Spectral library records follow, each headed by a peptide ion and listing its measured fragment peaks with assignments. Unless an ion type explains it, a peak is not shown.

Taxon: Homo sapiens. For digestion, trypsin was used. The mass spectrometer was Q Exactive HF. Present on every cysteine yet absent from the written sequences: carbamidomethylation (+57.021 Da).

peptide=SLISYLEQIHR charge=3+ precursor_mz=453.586
-----
173.128,999 a2;
175.119,215 y1;
201.123,260 b2;
223.107,349 int. SY-28;
227.174,42 int. LI;
251.102,133 int. SY;
312.178,118 y2;
346.179,55 int. ISY-18;
364.184,42 int. ISY;
398.230,67 y6^2;
425.258,75 y3;
523.273,55 y8^2;
553.328,154 y4;
682.366,316 y5;
795.455,279 y6;
958.498,124 y7;
1045.560,136 y8
-----
Conf.: 0.99

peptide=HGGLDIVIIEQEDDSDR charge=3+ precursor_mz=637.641
-----
175.118,488 y1;
199.182,159 int. II-28;
215.139,119 int. IE-28;
227.174,90 int. II;
243.131,117 int. IE;
377.183,351 y3;
462.209,144 b5-18;
480.222,376 b5;
492.200,240 y4;
565.309,119 a6;
593.302,690 b6;
607.237,242 y5;
692.367,999 b7;
736.276,272 y6;
805.451,492 b8;
846.318,91 y7-18;
847.299,188 y7-17;
864.334,269 y7;
975.359,124 y8-18;
993.385,432 y8;
1106.450,306 y9
-----
Conf.: 0.99